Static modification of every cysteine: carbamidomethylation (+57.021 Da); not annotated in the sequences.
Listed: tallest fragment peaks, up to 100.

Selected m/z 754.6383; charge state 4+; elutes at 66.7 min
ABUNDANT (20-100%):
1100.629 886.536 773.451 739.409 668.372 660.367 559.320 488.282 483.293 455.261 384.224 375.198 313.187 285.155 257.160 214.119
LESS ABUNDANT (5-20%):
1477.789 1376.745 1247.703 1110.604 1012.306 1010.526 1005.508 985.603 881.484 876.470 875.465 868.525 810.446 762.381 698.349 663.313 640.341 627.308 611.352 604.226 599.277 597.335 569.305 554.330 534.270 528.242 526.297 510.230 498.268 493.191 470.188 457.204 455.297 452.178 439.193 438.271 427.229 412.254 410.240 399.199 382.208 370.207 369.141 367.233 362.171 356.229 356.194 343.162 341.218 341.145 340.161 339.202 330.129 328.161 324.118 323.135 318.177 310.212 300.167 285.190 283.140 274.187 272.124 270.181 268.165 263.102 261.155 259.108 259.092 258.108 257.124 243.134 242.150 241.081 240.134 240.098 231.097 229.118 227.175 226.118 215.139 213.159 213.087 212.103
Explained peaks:
261.155: y2 +NK
318.177: y3 +G
375.198: y4 +G
488.282: y5 +I
559.320: y6 +A
660.367: y7 +T
773.451: y8 +L
886.536: y9 +I
985.603: y10 +V
1100.629: y11 +D
1247.703: y12 +F
1376.745: y13 +E
1477.789: y14 +T
214.119: b3 +AAA
285.155: b4 +A
384.224: b5 +V
483.293: b6 +V
554.330: b7 +A
611.352: b8 +G
668.372: b9 +G
739.409: b10 +A
810.446: b11 +A
881.484: b12 +A
1010.526: b13 +E
300.167: y3-H2O
868.525: y9-H2O
257.160: a4
356.229: a5
455.297: a6
213.087: internal TE-H2O
213.159: internal VI
215.139: internal LT
227.175: internal IL
231.097: internal TE
240.098: internal EQ-H2O
241.081: internal EE-H2O
242.150: internal AAV
257.124: internal AGGA
258.108: internal EQ
259.092: internal EE
263.102: internal FD
270.181: internal AVV
272.124: internal AAE
313.187: internal AAAV
330.129: internal AEE
341.218: internal AAVV
343.162: internal AAAE
362.171: internal FDV
493.191: internal TEFD
Best hit: AAAAVVAGGAAAEAAEEQTEFDVILTAIGGNK
Probability correct: 99%
Modifications: none; Chemical formula: C130H211N35O47; Precursor error: +1.5 ppm; Intensity explained: 69%; Backbone bonds with an ion: 24 of 31; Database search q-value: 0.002; Protein match: Large ribosomal subunit protein bL12 (rplL, B6ENR4); Location: 35-66; Precursor neutral mass: 3014.524 Da; Peptide ends: one end was not made by the enzyme; Stretches of unproven order: A14-Q18, N31-K32

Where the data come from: The specimen is from Aliivibrio salmonicida LFI1238. Conditions of this sample: strain: LFI1238; medium: minimal medium with 1% beta-chitin as sole carbon source; time: mid-exponential phase. Digestion: trypsin. Fragmentation by HCD; spectra measured on Q Exactive.